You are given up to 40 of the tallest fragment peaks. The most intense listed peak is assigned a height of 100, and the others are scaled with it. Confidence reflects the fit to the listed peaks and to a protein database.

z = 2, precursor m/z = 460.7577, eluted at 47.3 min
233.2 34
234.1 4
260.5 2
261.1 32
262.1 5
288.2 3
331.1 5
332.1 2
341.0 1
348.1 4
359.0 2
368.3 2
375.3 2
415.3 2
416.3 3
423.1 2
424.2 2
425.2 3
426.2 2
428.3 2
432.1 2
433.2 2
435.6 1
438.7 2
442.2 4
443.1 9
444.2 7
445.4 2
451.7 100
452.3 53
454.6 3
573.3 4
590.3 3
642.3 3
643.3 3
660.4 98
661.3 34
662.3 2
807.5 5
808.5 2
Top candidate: IFSELPSK
Reliability: possible, 50%
Other contenders: LFSELPSK, possible, 50%
The sequence fits with Ile and with Leu.
Neutral mass: 919.501 Da
Peak identities under the best match: 451.7 p-H2O++ | 660.4 y6 | 233.2 a2 | 661.3 y6 isotope | 261.1 b2 | 807.5 y7 | 331.1 y3 | 348.1 b3 | 573.3 y5 | 234.1 y2 | 642.3 y6-H2O | 590.3 b5 | 808.5 y7 isotope

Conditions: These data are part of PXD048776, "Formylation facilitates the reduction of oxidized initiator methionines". Taxon: Escherichia coli. Sample details: method: C18 nanoLC, Orbitrap Fusion Lumos, positive mode, DDA CID. Cleavage enzyme: trypsin. For these spectra the fragmentation method was CID. MS2 resolution: low (0.5 m/z tolerance).